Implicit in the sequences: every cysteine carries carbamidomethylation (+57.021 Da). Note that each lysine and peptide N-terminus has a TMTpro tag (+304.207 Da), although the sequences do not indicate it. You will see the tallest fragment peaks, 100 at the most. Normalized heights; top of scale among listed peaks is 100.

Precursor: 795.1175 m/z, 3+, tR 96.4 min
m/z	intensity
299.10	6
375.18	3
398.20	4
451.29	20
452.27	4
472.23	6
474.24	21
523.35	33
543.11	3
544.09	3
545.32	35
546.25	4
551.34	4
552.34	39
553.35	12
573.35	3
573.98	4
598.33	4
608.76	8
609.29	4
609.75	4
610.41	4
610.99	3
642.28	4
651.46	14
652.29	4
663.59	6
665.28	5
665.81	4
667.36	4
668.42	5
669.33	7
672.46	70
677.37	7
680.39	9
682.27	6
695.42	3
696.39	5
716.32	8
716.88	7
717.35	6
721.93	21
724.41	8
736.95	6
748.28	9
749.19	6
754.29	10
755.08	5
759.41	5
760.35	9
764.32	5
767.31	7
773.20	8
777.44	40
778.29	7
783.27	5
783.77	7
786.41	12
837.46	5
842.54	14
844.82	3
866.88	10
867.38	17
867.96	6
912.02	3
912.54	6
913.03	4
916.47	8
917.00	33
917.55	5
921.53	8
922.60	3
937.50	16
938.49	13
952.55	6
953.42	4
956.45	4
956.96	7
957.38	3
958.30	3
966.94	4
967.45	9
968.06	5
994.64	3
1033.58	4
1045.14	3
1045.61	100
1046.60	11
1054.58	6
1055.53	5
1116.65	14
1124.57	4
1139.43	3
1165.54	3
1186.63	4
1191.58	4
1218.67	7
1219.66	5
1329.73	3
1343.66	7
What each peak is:
y(2): 552.34
y(1): 451.29
b(14)++: 867.38
b(6): 937.50
y(3): 651.46
b(16)++: 967.45
b(4): 677.37
b(9): 1218.67
y(6): 952.55
b(9) isotope: 1219.66
y(5): 837.46
y(1) isotope: 452.27
y(3) isotope: 652.29
y(7)-H2O: 1033.58
y(6) isotope: 953.42
y(8): 1165.54
Leading candidate: DGSLLFPAINVN(deam)DAVTK, probability 0.50; or DGSLLFPAIN(deam)VNDAVTK, probability 0.35
Protein match: Adenosylhomocysteinase (ahcY, A0A291Q9P7)
Species: Streptomyces formicae

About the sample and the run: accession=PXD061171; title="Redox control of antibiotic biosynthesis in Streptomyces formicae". Sample species: Streptomyces formicae. Recorded for this sample: material: whole-cell biomass; medium: SFM agar; time: 5 days growth. Digestion of the proteins employed trypsin. Which instrument and fragmentation? Orbitrap Eclipse and CID. Fragment masses are of low resolution, good to about 0.5 m/z.